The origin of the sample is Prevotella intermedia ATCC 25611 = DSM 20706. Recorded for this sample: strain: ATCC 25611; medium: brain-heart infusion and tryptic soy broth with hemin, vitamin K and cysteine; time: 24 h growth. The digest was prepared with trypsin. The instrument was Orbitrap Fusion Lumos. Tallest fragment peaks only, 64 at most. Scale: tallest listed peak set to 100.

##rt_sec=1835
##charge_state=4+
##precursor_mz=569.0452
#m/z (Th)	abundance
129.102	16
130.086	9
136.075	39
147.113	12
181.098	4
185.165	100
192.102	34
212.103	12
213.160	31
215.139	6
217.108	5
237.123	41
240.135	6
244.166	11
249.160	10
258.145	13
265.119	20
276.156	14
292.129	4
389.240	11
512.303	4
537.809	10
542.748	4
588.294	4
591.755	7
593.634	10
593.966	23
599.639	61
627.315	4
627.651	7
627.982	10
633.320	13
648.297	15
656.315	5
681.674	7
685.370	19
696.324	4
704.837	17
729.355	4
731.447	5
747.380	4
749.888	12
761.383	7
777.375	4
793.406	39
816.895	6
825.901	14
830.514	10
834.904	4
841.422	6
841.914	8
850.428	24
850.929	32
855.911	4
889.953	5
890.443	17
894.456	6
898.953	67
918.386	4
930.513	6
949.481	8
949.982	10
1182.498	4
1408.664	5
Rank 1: VIYTPNSEC[+57.0215]SVHRDIIIEK
Confidence: almost certain
Chemical formula: C99H161N27O32S | Calculated mass: 2272.1522 Da | Share of listed intensity explained: 68% | Observed mass: 2272.152 Da
Ion assignments: 185.165: a2, 898.953: y15^2, 599.639: y15^3, 237.123: internal-YT-CO, 793.406: y13^2, 136.075: immonium Y, 850.929: y14^2 M+1, 213.160: b2, 850.428: y14^2, 265.119: internal-YT, 685.370: y11^2, 890.443: y15-NH3^2, 129.102: y1-H2O, 276.156: y2, 633.320: y16^3, 258.145: y2-H2O, 147.113: y1, 749.888: y12^2, 212.103: internal-PN, 389.240: y3, 949.982: y16^2 M+1, 130.086: y1-NH3, 841.914: y14-NH3^2, 949.481: y16^2, 841.422: y14-H2O^2, 889.953: y15-H2O^2, 512.303: y8^2